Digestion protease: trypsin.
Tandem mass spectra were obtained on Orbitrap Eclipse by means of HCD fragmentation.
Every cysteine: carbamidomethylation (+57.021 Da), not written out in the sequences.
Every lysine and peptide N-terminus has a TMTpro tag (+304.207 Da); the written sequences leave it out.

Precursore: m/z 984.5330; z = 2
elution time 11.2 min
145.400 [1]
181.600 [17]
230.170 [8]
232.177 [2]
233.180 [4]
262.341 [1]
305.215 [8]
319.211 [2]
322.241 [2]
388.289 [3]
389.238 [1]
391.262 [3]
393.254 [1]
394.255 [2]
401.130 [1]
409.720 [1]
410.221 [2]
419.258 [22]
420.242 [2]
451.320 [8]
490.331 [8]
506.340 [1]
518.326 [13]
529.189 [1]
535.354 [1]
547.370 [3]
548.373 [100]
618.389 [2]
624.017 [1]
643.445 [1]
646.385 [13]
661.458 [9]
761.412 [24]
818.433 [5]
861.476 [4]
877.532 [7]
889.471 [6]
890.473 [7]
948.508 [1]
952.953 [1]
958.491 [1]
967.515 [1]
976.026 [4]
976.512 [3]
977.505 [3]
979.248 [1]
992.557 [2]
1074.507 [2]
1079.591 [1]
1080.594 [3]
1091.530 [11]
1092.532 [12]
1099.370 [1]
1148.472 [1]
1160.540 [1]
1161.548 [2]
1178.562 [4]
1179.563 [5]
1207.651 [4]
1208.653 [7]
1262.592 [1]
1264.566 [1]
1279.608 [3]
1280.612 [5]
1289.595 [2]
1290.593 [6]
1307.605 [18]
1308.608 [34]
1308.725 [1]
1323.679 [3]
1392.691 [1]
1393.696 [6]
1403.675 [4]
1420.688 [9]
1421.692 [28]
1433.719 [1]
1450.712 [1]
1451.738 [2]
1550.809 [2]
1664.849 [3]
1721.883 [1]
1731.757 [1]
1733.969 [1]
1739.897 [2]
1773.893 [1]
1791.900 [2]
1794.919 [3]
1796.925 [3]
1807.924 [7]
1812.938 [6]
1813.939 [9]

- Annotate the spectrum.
  y(1) +K	451.32
y(2) +P	548.37
y(3) +I	661.46
y(5) +SE	877.53
y(6) +D	992.56
y(7) +S	1079.59
y(9) +GA	1207.65
b(1) +N	419.26
b(2) +V	518.33
b(3) +Q	646.39
b(4) +D	761.41
b(5) +G	818.43
b(6) +A	889.47
b(7) +S	976.51
b(8) +D	1091.53
b(9) +S	1178.56
b(10) +E	1307.61
b(11) +I	1420.69
y(3)-H2O	643.45
y(11)-NH3	1433.72
b(7)-H2O	958.49
b(8)-NH3	1074.51
b(10)-H2O	1289.60
a(1)	391.26
a(2)	490.33
a(3)	618.39
a(6)	861.48
a(7)	948.51
a(10)	1279.61
a(11)	1392.69
p-NH3 2+	976.03
cleaved tag	305.22
b(6) 13C	890.47
b(8) 13C	1092.53
b(9) 13C	1179.56

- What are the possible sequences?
  #1 NVQDGASDSEIPK (0.99)

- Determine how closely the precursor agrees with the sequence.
  Error in ppm: +2.9 (calculated m/z 984.5301).

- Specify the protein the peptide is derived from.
  Katanin p60 ATPase-containing subunit A-like 1 (Katnal1, Q8K0T4), residues 166 to 178.